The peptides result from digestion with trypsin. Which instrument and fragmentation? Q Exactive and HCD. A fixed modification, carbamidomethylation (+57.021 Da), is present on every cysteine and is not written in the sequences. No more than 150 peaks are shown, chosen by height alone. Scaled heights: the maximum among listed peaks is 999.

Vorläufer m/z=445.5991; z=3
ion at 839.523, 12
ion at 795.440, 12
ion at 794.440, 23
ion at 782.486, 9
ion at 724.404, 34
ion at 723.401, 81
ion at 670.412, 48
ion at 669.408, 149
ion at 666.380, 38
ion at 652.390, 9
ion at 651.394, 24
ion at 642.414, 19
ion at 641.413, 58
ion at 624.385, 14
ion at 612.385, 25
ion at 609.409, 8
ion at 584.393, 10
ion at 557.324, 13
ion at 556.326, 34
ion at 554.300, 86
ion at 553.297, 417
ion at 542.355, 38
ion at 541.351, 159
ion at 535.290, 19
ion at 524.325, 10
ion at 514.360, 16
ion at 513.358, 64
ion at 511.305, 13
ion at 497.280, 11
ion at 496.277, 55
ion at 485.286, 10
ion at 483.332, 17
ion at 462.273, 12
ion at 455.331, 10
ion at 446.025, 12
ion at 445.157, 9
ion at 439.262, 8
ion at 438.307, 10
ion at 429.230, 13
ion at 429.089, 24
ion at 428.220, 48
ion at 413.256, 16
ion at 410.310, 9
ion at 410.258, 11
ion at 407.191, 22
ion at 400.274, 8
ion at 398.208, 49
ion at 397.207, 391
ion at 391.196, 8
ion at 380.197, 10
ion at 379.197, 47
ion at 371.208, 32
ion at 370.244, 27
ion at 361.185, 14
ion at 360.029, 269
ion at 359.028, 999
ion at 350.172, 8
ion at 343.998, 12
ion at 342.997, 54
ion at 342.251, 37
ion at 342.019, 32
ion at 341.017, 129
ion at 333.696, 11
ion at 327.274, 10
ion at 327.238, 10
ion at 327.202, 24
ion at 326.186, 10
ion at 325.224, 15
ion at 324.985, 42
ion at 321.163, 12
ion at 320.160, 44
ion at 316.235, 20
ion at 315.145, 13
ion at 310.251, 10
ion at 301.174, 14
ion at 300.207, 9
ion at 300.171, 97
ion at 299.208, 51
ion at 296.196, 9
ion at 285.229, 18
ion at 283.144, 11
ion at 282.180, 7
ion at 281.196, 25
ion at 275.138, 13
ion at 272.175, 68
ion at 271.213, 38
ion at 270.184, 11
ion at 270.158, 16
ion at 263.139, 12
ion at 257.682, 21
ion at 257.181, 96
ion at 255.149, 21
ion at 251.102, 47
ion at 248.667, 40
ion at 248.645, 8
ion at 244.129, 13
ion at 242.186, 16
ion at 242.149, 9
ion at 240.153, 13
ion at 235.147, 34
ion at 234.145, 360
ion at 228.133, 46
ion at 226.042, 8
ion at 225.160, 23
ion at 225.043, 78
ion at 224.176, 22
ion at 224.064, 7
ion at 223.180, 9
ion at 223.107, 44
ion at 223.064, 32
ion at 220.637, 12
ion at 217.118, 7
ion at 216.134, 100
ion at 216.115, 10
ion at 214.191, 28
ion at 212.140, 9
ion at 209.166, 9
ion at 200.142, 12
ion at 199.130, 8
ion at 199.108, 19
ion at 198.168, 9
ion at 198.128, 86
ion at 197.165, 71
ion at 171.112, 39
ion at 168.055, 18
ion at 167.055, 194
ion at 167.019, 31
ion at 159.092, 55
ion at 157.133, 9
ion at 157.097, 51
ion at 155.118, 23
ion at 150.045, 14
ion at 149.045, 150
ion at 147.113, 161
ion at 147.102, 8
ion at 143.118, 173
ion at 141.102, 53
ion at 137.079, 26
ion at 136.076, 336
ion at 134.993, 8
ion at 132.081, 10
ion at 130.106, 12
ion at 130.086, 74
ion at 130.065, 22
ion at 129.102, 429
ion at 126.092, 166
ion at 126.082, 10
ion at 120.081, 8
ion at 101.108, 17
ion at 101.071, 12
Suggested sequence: KIWLAGLGVYSK (very high)
Modifications: none; Intensity explained: 49%; Bond coverage: 9 of 11; Observed mass: 1333.775 Da
Ion assignments: y1+ (147.113) | y2+ (234.145) | y3+ (397.207) | y3++ (199.108) | y4+ (496.277) | y4++ (248.645) | y5+ (553.297) | y6+ (666.380) | y6++ (333.696) | y7+ (723.401) | y8+ (794.440) | b2+ (242.186) | b4+ (541.351) | b5+ (612.385) | b6+ (669.408) | b7+ (782.486) | y1-H2O+ (129.102) | y1-NH3+ (130.086) | y2-H2O+ (216.134) | y3-H2O+ (379.197) | y5-H2O+ (535.290) | b2-H2O+ (224.176) | b2-NH3+ (225.160) | b3-H2O+ (410.258) | b4-NH3+ (524.325) | b6-H2O+ (651.394) | a1+ (101.108) | a2+ (214.191) | a3+ (400.274) | a4+ (513.358) | a5+ (584.393) | a6+ (641.413) | int. GLG (228.133) | int. LAG (242.149) | int. LGV (270.184) | int. GVY (320.160) | int. GLGV (327.202) | int. VYS (350.172) | int. WLA (371.208) | int. GVYS (407.191) | int. IWL (413.256) | immonium Y (136.076) | immonium W (159.092) | y1-H2O+ iso1 (130.106) | immonium Y iso1 (137.079) | y2+ iso1 (235.147) | int. GVY iso1 (321.163) | y3-H2O+ iso1 (380.197) | y3+ iso1 (398.208) | y4+ iso1 (497.280) | a4+ iso1 (514.360) | b4+ iso1 (542.355) | y5+ iso1 (554.300) | a6+ iso1 (642.414) | b6+ iso1 (670.412) | y7+ iso1 (724.404) | y8+ iso1 (795.440)